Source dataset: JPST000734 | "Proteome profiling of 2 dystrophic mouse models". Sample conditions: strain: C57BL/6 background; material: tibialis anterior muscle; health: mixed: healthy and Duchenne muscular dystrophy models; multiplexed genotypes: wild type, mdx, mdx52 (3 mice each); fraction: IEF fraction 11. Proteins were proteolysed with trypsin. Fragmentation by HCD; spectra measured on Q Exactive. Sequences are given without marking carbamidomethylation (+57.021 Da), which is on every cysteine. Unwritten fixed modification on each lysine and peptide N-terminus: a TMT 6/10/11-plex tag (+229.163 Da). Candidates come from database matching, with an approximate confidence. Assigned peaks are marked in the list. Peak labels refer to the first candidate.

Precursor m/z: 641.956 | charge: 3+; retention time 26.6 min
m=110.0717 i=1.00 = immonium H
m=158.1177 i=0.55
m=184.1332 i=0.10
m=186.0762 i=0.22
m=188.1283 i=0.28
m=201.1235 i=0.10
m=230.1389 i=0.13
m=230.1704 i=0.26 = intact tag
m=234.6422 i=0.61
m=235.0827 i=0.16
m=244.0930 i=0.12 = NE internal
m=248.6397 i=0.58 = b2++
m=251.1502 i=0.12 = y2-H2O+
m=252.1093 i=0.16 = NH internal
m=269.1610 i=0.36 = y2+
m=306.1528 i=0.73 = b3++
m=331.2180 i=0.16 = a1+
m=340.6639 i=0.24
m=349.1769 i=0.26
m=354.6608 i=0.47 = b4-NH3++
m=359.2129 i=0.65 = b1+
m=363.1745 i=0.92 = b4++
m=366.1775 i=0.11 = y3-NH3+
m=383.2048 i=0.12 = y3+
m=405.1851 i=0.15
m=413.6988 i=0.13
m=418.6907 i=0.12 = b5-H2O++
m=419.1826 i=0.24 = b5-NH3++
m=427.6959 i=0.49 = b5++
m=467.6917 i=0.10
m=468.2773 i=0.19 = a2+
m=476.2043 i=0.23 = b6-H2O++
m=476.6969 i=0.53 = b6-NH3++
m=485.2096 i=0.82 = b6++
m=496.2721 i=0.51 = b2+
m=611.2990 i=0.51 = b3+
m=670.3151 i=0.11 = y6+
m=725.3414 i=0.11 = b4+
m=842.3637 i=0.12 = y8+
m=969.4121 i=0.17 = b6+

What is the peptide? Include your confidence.
1. EHDNEDLGDSAENHL 99%

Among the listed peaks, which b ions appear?
b1, b2, b3, b4, b5 and b6.